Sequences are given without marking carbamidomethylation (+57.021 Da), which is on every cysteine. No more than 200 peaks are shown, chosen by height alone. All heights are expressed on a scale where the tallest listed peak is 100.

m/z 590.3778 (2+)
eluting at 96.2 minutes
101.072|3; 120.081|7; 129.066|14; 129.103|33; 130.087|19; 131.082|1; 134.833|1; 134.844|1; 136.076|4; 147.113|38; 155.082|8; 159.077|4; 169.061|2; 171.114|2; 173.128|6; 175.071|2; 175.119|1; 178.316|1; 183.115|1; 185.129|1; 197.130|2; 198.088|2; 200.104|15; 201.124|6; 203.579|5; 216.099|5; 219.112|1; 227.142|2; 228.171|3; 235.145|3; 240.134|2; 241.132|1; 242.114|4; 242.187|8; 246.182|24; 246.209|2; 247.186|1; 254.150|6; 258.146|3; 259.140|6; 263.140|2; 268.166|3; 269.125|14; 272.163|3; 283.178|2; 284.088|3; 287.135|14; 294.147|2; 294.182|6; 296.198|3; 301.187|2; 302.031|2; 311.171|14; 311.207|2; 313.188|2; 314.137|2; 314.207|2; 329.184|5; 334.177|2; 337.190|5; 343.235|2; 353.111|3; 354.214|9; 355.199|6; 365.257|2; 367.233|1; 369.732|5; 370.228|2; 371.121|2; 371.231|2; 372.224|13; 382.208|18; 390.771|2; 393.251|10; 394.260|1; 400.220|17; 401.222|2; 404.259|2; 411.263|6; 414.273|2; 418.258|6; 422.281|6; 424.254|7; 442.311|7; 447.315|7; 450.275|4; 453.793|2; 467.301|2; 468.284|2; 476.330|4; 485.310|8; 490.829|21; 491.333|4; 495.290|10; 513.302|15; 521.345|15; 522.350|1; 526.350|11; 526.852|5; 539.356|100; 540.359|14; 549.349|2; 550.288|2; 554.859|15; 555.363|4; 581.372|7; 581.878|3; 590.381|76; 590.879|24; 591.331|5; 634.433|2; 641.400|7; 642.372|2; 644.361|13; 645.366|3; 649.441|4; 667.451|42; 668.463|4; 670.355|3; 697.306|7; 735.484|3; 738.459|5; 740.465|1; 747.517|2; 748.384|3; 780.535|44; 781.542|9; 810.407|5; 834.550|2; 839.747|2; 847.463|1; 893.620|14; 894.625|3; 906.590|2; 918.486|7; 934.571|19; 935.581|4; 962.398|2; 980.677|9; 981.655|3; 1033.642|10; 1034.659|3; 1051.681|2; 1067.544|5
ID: AGASLLKPPVVK
Estimated confidence: near certain, 99%
Runners-up: none
Mass error: +2.0 ppm
Backbone bonds with an ion: 11 of 11
Species: Homo sapiens
Precursor neutral mass: 1178.741 Da
Residues whose order the peaks leave open: none
Peak identities:
- y1, 147.113
- y2, 246.182
- y5, 539.356
- y6, 667.451
- y7, 780.535
- y7(2+), 390.771
- y8, 893.620
- y8(2+), 447.315
- y9(2+), 490.829
- y10, 1051.681
- y10(2+), 526.350
- y11(2+), 554.859
- b2, 129.066
- b3, 200.104
- b4, 287.135
- b5, 400.220
- b6, 513.302
- b7, 641.400
- b8, 738.459
- b8(2+), 369.732
- b9(2+), 418.258
- b10, 934.571
- b11, 1033.642
- y1-H2O, 129.103
- y1-NH3, 130.087
- y2-H2O, 228.171
- y10-NH3, 1034.659
- b4-H2O, 269.125
- b5-H2O, 382.208
- b6-H2O, 495.290
- a2, 101.072
- a4, 259.140
- a5, 372.224
- a6, 485.310
- parent-H2O(2+), 581.372
- parent(2+), 590.381
- AS-CO internal, 131.082
- AS internal, 159.077
- SL-CO internal, 173.128
- SL-H2O internal, 183.115
- PV internal, 197.130
- GAS-H2O internal, 198.088
- SL internal, 201.124
- GAS internal, 216.099
- LK internal, 242.187
- ASL-H2O internal, 254.150
- ASL internal, 272.163
- PPV internal, 294.182
- PVV internal, 296.198
- SLL internal, 314.207
- GASL internal, 329.184
- PPVV internal, 393.251
- KPPV internal, 422.281
- y2 13C, 247.186
- b5 13C, 401.222
- y9(2+) 13C, 491.333
- y10(2+) 13C, 526.852
- y5 13C, 540.359
- y11(2+) 13C, 555.363
- parent-H2O(2+) 13C, 581.878
- parent(2+) 13C, 590.879
- y7 13C, 781.542
- y8 13C, 894.625
- b10 13C, 935.581

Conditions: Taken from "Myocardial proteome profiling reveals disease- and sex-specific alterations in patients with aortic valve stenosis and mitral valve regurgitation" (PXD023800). Derived from Homo sapiens. Left ventricular myocardial biopsies from patients with aortic valve stenosis, mitral valve regurgitation and healthy donor hearts were profiled by label-free proteomics to find disease- and sex-specific protein changes. Individual samples were measured on an Orbitrap Fusion, and a pooled reference peptide mix from all groups was measured on a Q Exactive HF-X. Proteins were subjected to digestion with trypsin. Spectra were acquired by HCD fragmentation.